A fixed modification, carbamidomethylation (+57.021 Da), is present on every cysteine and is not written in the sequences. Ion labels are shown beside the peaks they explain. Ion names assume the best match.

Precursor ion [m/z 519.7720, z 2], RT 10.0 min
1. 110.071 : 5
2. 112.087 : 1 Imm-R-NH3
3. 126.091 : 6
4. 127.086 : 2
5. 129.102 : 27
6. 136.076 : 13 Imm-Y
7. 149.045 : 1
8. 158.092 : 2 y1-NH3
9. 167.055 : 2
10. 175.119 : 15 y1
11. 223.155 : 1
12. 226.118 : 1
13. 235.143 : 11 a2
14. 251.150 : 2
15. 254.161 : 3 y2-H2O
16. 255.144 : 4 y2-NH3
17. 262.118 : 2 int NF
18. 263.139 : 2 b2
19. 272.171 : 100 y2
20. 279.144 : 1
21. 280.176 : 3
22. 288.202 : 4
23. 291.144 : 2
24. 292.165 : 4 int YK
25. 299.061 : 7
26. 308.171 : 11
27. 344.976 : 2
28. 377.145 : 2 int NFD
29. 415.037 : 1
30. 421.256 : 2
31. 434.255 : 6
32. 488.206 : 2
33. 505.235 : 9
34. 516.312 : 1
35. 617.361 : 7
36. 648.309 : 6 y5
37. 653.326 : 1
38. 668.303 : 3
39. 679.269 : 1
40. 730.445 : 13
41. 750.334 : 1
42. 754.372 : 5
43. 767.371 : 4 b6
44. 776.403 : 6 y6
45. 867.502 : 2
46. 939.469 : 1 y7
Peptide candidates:
- VYKNFDPR 99%
Modified residues: none
Molecular formula: C48H71N13O13
Calculated monoisotopic mass: 1037.5294 Da
Mass error: +0.0 ppm
From protein: Citrate synthase (citA, Q9R339)
Residues: 309-316
Species: Streptomyces coelicolor
Order taken from the database: N4-D6

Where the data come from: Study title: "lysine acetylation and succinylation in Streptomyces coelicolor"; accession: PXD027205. The biological material was derived from Streptomyces coelicolor. The sample: strain: M145; material: mycelium cells; medium: TSB with 50 mM glucose; time: log phase, 2 days. Enzyme used for proteolysis: trypsin. Acquisition details: instrument Q Exactive HF-X, fragmentation HCD.